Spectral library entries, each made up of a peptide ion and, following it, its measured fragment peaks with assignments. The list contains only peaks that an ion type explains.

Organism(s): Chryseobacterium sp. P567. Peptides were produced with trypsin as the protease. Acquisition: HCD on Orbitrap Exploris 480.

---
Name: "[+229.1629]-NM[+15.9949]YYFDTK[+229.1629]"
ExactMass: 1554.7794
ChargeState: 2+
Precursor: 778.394
ions:
  136.076: 58  # imm(Y)
  230.170: 273  # whole tag
  316.218: 59  # a1
  344.214: 86  # b1
  376.276: 105  # y1
  427.251: 44  # b2-64
  460.294: 24  # y2-17
  477.323: 241  # y2
  491.249: 26  # b2
  590.313: 46  # b3-64
  592.350: 62  # y3
  739.420: 63  # y4
  746.398: 1000  # parent-64(2+)
  753.378: 51  # b4-64
  902.481: 68  # y5
  1015.472: 150  # b6-64
  1065.546: 54  # y6
  1079.470: 31  # b6
  1148.583: 52  # y7-64
Certainty: 0.99

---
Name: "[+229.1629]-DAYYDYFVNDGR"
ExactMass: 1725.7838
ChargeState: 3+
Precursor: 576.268
ions:
  112.087: 17  # imm(R-17)
  120.080: 488  # imm(F)
  136.075: 1000  # imm(Y)
  158.092: 43  # y1-17
  175.119: 59  # y1
  215.114: 26  # y2-17
  230.170: 46  # whole tag
  232.140: 306  # y2
  251.102: 43  # int. YD-28
  279.097: 60  # int. YD
  330.140: 22  # y3-17
  345.197: 63  # b1
  347.167: 34  # y3
  388.239: 39  # a2
  416.234: 172  # b2
  444.183: 44  # y4-17
  461.210: 208  # y4
  543.250: 20  # y5-17
  551.302: 71  # a3
  560.278: 324  # y5
  579.297: 358  # b3
  707.346: 219  # y6
  714.364: 28  # a4
  742.357: 75  # b4
  857.385: 600  # b5
  870.407: 63  # y7
  985.434: 37  # y8
  992.453: 36  # a6
  1020.448: 98  # b6
Certainty: 0.99

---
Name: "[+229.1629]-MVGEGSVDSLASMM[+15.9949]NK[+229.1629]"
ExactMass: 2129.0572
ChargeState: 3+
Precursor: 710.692
ions:
  230.170: 705  # whole tag
  376.276: 1000  # y1
  490.320: 286  # y2
  573.356: 207  # y3-64
  637.354: 190  # y3
  646.342: 196  # b4
  703.360: 156  # b5
  772.386: 231  # b6-18
  790.393: 348  # b6
  791.427: 305  # y5-64
  855.425: 144  # y5
  862.469: 168  # y6-64
  889.463: 133  # b7
  1004.490: 201  # b8
  1073.502: 209  # b9-18
  1091.519: 250  # b9
Certainty: 0.95
Competing matches: [+229.1629]-MVGEGSVDSLASM[+15.9949]MNK[+229.1629] 0.05

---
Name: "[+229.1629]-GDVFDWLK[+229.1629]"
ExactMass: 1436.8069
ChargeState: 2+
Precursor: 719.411
ions:
  120.081: 438  # imm(F)
  159.091: 127  # imm(W)
  230.170: 990  # whole tag
  376.276: 1000  # y1
  402.217: 296  # b2
  489.360: 311  # y2
  501.287: 111  # b3
  675.439: 419  # y3
  763.381: 621  # b5
  937.534: 102  # y5
  949.458: 193  # b6
  1062.548: 113  # b7
Certainty: 0.98

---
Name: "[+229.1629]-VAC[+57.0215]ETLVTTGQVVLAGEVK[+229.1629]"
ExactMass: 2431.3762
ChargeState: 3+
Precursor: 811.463
ions:
  185.092: 83  # int. TT-18
  203.103: 172  # int. TT
  230.170: 297  # whole tag
  287.135: 151  # int. TGQ
  376.276: 457  # y1
  388.182: 149  # int. TTGQ
  475.344: 365  # y2
  604.386: 187  # y3
  661.408: 1000  # y4
  732.445: 607  # y5
  772.384: 127  # b5-18
  790.396: 350  # b5
  845.529: 370  # y6
  903.481: 646  # b6
  944.595: 300  # y7
  1002.549: 744  # b7
  1103.599: 271  # b8
  1261.672: 100  # b10
Certainty: 0.99